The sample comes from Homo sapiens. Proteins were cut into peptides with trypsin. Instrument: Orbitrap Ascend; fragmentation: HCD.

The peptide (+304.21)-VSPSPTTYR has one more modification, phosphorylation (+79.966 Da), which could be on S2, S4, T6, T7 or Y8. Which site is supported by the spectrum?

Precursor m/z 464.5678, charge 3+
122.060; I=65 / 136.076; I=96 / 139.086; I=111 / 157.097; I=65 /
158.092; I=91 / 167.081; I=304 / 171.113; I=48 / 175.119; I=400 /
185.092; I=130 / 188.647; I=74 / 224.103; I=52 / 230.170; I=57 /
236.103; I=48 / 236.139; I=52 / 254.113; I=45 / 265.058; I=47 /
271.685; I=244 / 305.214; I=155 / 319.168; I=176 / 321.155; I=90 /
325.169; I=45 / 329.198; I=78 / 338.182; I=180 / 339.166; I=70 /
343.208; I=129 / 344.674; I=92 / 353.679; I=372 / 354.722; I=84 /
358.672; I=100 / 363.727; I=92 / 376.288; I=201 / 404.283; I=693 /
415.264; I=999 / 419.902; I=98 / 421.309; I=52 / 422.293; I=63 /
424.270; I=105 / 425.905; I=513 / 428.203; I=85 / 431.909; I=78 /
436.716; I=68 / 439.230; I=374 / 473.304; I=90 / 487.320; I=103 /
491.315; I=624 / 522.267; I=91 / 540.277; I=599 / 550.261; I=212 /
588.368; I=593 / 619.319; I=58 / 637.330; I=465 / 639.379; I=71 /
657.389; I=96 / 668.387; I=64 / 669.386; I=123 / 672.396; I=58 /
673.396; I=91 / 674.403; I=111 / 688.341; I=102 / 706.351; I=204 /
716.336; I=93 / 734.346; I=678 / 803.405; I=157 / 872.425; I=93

Placement on S4 fits b2 at 491.315 and b3 at 588.368; placement on S2 does not. Take y5(2+) at 319.168, y4 at 540.277 and y5 at 637.330: this evidence fits S4 and not T6. The fragment evidence, y3 at 439.230, y4 at 540.277 and y5 at 637.330, agrees with S4 but not with T7. Localized to S4: (+304.21)-VSPS(+79.97)PTTYR.

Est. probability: 0.99
Labelled peaks: {"404.283": "b1", "491.315": "b2", "540.277": "y4", "588.368": "b3", "637.330": "y5", "175.119": "y1", "439.230": "y3", "353.679": "y6-98(2+)", "167.081": "int. SP-18", "706.351": "y6-98", "376.288": "a1", "338.182": "y2", "319.168": "y5(2+)", "803.405": "y7-98", "305.214": "cleaved tag", "185.092": "int. SP", "136.076": "imm. Y", "657.389": "b4-98", "522.267": "y4-18", "158.092": "y1-17", "473.304": "b2-18", "321.155": "y2-17", "431.909": "p-98(3+)", "157.097": "int. SP-28", "619.319": "y5-18", "265.058": "int. PS(+79.97)"}